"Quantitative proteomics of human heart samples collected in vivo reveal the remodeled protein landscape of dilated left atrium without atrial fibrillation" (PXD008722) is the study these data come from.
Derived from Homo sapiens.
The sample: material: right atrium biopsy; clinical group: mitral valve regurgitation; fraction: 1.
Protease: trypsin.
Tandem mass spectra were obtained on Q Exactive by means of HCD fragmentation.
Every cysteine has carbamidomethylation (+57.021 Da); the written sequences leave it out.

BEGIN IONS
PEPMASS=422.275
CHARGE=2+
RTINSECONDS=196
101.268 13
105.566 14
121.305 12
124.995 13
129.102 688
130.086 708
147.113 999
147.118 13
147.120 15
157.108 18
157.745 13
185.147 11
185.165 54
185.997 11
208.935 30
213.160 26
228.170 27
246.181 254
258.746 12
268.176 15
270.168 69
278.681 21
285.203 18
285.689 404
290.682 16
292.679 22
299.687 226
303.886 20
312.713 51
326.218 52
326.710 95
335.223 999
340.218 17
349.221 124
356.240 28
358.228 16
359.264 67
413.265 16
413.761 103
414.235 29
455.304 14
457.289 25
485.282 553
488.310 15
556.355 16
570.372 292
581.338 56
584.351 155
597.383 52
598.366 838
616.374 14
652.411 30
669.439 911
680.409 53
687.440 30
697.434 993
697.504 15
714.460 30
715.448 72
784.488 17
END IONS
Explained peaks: {"y1 +K": 147.113, "y2 +V": 246.181, "y3 +L": 359.264, "y4 +E": 488.310, "y6 +KA": 687.440, "b2 +RK": 285.203, "b3 +A": 356.240, "b4 +E": 485.282, "b5 +L": 598.366, "b5 2+": 299.687, "b6 +V": 697.434, "b6 2+": 349.221, "y1-H2O": 129.102, "y1-NH3": 130.086, "y2-H2O": 228.170, "b2-NH3": 268.176, "b5-NH3": 581.338, "b5-H2O 2+": 290.682, "b6-NH3": 680.409, "b6-H2O 2+": 340.218, "a4": 457.289, "a5": 570.372, "a6": 669.439, "parent-H2O 2+": 413.265, "parent-NH3 2+": 413.761, "internal LV-CO": 185.165, "internal LV": 213.160}
Ranked matches:
1) RKAELVK (high, 99%)
Modified residues: none | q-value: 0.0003 | Neutral mass: 842.535 Da | Order taken from the database: none